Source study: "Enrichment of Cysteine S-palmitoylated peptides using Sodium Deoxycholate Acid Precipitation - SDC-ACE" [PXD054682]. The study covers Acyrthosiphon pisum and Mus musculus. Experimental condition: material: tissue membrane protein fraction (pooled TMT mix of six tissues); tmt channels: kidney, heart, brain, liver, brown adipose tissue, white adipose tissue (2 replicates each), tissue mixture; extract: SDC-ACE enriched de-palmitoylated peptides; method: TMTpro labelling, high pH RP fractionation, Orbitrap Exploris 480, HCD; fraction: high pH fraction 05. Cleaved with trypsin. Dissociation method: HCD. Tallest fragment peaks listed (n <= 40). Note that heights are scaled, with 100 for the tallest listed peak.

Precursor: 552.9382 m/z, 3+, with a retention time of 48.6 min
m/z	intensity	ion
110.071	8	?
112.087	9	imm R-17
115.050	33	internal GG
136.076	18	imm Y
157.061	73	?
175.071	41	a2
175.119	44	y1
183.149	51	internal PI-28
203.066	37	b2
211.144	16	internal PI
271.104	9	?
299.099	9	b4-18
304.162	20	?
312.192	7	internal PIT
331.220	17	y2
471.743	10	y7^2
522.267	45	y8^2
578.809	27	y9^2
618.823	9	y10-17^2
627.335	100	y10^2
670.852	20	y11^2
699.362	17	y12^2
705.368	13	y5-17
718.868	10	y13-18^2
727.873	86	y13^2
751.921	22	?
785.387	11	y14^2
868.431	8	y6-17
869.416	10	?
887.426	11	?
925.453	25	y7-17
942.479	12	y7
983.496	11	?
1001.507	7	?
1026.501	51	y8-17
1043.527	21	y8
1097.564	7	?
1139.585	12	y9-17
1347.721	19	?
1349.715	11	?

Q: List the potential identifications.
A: SDGGSPITGYYVERR
Confidence: 0.99

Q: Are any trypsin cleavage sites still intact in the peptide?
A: Count: 1. Location: after R14.

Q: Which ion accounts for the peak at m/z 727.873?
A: The ion y13^2 accounts for m/z 727.873: the last 13 residues (GGSPITGYYVERR), charge 2+.